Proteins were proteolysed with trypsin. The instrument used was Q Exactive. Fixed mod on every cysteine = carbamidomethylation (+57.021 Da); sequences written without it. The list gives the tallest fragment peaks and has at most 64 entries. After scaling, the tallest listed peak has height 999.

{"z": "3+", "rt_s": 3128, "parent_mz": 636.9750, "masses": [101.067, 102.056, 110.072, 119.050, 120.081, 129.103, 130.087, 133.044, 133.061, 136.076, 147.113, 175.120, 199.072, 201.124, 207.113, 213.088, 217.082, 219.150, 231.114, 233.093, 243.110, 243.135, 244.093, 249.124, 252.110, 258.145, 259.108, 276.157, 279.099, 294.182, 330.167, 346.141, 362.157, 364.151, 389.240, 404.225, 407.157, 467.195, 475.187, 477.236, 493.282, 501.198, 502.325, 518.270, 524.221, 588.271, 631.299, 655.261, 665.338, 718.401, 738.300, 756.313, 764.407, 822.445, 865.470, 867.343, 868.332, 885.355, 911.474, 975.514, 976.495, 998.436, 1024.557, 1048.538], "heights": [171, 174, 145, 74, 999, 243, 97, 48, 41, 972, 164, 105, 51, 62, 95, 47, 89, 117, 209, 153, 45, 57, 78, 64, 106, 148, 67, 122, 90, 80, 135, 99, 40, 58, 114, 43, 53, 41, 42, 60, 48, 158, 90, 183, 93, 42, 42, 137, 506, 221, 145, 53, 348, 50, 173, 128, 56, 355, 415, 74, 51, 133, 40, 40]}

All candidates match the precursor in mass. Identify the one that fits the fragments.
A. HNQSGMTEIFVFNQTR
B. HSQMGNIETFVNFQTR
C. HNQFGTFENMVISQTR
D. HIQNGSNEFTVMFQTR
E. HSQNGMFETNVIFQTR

A: HNQSGMTEIFVFNQTR.

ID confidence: 0.99
Peak identities: 175.120 is y(1), 404.225 is y(3), 518.270 is y(4), 665.338 is y(5), 764.407 is y(6), 911.474 is y(7), 1024.557 is y(8), 252.110 is b(2), 467.195 is b(4), 524.221 is b(5), 655.261 is b(6), 756.313 is b(7), 885.355 is b(8), 998.436 is b(9), 362.157 is b(3)-H2O, 738.300 is b(7)-H2O, 867.343 is b(8)-H2O, 868.332 is b(8)-NH3, 631.299 is precursor-NH3+++, 243.110 is internal NQ, 243.135 is internal EI, 102.056 is Imm-E, 110.072 is Imm-H, 120.081 is Imm-F
Likely also present: YDQFSELIEK (2+, m/z 636.31): 147.113 is y(1), 276.157 is y(2), 279.099 is b(2), 389.240 is y(3), 407.157 is b(3), 502.325 is y(4), 718.401 is y(6), 865.470 is y(7)